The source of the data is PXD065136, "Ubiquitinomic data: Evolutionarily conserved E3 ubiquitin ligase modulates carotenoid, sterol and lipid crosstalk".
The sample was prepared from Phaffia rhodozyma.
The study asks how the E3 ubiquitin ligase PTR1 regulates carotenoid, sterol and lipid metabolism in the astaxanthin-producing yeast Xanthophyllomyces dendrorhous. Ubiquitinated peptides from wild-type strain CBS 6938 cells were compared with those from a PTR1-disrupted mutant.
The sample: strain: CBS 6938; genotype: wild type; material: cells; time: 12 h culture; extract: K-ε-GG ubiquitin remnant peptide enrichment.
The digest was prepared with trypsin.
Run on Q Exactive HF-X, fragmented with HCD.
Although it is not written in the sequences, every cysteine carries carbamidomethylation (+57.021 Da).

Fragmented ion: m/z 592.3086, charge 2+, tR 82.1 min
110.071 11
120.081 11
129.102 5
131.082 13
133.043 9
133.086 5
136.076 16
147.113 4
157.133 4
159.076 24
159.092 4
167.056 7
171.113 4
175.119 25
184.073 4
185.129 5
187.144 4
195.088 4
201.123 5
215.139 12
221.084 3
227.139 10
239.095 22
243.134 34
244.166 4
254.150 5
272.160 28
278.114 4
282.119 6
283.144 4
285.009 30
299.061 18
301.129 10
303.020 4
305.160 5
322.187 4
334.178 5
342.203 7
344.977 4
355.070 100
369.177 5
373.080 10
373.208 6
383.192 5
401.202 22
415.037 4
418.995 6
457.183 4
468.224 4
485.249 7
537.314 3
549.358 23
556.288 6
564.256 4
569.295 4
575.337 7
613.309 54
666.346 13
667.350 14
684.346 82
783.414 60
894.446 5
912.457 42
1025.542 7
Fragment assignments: 175.12 (y1+), 322.19 (y2+), 485.25 (y3+), 556.29 (y4+), 613.31 (y5+), 684.35 (y6+), 783.41 (y7+), 912.46 (y8+), 1025.54 (y9+), 159.08 (b2+), 272.16 (b3+), 401.20 (b4+), 305.16 (y2-NH3+), 468.22 (y3-NH3+), 894.45 (y8-H2O+), 254.15 (b3-H2O+), 383.19 (b4-H2O+), 131.08 (a2+), 244.17 (a3+), 373.21 (a4+), 157.13 (AL-CO internal), 171.11 (VA internal), 185.13 (AL internal), 215.14 (LE-CO internal), 243.13 (LE internal), 342.20 (LEV internal), 120.08 (immonium F), 136.08 (immonium Y)
Suggested sequence: SALEVAGAYFR
Posterior probability: 0.99
Matched intensity: 57%; Bonds covered: 9 of 10; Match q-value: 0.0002; Observed mass: 1182.603 Da; Order not fixed by the main ion series: S1-A2